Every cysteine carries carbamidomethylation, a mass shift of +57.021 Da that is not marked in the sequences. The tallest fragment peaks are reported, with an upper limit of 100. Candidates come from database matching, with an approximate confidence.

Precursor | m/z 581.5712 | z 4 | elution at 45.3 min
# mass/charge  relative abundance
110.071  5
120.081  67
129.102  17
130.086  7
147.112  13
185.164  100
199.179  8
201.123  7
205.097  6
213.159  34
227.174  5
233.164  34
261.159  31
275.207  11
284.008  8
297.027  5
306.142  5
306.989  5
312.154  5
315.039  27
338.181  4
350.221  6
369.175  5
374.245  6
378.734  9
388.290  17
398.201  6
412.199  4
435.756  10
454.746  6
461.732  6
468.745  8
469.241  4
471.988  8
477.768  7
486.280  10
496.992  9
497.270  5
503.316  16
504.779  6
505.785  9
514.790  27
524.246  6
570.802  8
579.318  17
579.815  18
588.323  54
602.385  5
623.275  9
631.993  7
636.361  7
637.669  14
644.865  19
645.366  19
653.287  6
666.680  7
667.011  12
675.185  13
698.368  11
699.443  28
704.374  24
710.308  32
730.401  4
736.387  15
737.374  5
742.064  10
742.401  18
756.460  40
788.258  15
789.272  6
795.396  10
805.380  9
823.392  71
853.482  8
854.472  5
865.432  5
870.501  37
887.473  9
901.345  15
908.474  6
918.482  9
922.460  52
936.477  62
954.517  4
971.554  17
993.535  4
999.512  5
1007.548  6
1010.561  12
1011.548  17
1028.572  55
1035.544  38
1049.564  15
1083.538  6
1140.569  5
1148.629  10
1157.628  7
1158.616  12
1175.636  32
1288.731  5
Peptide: VLLSHGEEGIIFGTNGPVDLKK
Reliability: 0.99
Molecular formula: C105H171N27O32; Mass error: -1.1 ppm; Explained intensity: 71%; Bond coverage: 19 of 21
Assigned peaks: 147.11 y1, 275.21 y2, 388.29 y3, 503.32 y4, 602.39 y5, 699.44 y6, 350.22 y6(2+), 756.46 y7, 378.73 y7(2+), 870.50 y8, 435.76 y8(2+), 971.55 y9, 486.28 y9(2+), 1028.57 y10, 514.79 y10(2+), 1175.64 y11, 588.32 y11(2+), 1288.73 y12, 644.87 y12(2+), 887.47 y17(2+), 637.67 y18(3+), 999.51 y19(2+), 666.68 y19(3+), 704.37 y20(3+), 742.06 y21(3+), 213.16 b2, 865.43 b8, 922.46 b9, 461.73 b9(2+), 1035.54 b10, 1148.63 b11, 129.10 y1-H2O, 130.09 y1-NH3, 853.48 y8-NH3, 954.52 y9-NH3, 477.77 y9-NH3(2+), 1010.56 y10-H2O, 1011.55 y10-NH3, 505.79 y10-H2O(2+), 1157.63 y11-H2O, 1158.62 y11-NH3, 579.32 y11-H2O(2+), 579.82 y11-NH3(2+), 185.16 a2, 1007.55 a10, 199.18 int. LL-CO, 201.12 int. LS, 205.10 int. FG, 227.17 int. LL, 233.16 int. IF-CO, 261.16 int. IF, 306.14 int. FGT, 312.15 int. PVD, 338.18 int. LSH, 369.18 int. GPVD, 374.25 int. IIF, 110.07 imm. H, 120.08 imm. F, 645.37 y12(2+)+i, 667.01 y19(3+)+i, 742.40 y21(3+)+i

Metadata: Sample: Homo sapiens. These are HCD spectra.